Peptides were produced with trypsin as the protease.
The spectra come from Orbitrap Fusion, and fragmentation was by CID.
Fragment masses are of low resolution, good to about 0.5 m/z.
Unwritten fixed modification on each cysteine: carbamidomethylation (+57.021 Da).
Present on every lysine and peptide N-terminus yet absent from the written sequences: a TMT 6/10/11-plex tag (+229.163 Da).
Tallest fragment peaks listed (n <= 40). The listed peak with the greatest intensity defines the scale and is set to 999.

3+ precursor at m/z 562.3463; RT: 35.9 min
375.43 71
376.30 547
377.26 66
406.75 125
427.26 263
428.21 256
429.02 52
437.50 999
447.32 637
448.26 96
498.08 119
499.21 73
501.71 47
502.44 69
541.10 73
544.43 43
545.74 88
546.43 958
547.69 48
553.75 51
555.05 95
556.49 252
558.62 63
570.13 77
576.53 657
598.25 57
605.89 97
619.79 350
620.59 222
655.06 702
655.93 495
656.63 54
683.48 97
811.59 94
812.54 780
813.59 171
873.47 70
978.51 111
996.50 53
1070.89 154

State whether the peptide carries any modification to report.
Modifications to report: none.

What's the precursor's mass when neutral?
It is 1684.017 Da, since (m/z − 1.00728) × 3 gives that value.

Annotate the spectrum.
376.30 y1 +K; 447.32 y2 +A; 576.53 y3 +E; 873.47 y6 +PSL; 437.50 y6++; 501.71 y7++ +E; 558.62 y8++ +L; 683.48 b4; 812.54 b5 +E; 406.75 b5++; 996.50 b7 +PS; 619.79 b9++ +LE; 605.89 y9-H2O++; 978.51 b7-H2O; 546.43 b8-H2O++; 556.49 prec-H2O+++; 377.26 y1 iso1; 448.26 y2 iso1; 813.59 b5 iso1

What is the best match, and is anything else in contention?
NLLLEPSLEAK - firm, 99%

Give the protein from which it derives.
Vacuolar protein sorting-associated protein 37A (VPS37A, Q8NEZ2), residues 283 to 293.

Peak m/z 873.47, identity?
The peak at m/z 873.47 is assigned to y6, which represents the last 6 residues (PSLEAK), charge 1+.